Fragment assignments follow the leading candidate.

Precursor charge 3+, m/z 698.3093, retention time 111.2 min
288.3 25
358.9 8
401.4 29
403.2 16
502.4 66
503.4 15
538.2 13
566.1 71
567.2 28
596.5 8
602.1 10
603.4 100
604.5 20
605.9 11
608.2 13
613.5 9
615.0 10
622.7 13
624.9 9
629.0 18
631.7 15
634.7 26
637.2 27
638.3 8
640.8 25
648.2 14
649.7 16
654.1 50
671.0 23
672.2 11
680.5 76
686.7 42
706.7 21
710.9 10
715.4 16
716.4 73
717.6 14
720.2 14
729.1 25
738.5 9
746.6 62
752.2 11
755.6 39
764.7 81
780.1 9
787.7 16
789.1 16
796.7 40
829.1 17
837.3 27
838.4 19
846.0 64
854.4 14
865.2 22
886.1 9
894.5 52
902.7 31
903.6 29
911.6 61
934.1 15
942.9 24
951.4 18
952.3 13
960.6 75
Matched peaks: 288.3 -> y2+, 358.9 -> y6++, 401.4 -> y3+, 403.2 -> b3+, 502.4 -> y4+, 503.4 -> y4+ isotope, 566.1 -> b4+, 567.2 -> b4+ isotope, 603.4 -> y5+, 604.5 -> y5+ isotope, 615.0 -> y10++, 624.9 -> b10++, 637.2 -> b5+, 638.3 -> b5+ isotope, 716.4 -> y6+, 717.6 -> y6+ isotope, 729.1 -> y12++, 752.2 -> b6+, 764.7 -> y13++, 796.7 -> b13++, 846.0 -> y14++, 854.4 -> b15-H3PO4++ or y15-H3PO4++, 865.2 -> b7+, 902.7 -> y15++, 960.6 -> y16++
Suggested sequence: [Acetyl]-MDNYADLSDT[Phospho]ELTTLLR
Confidence: fair
Also possible: [Acetyl]-MDNYADLS[Phospho]DTELTTLLR (speculative)
Protein: Emerin (EMD, P50402) | Location: 1-17 | Protein's organism: Homo sapiens

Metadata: The sample analysed here came from Homo sapiens. Protease: trypsin. Spectra from Orbitrap Fusion Lumos, fragmentation method CID. Expect fragment mass errors of up to 0.5 m/z.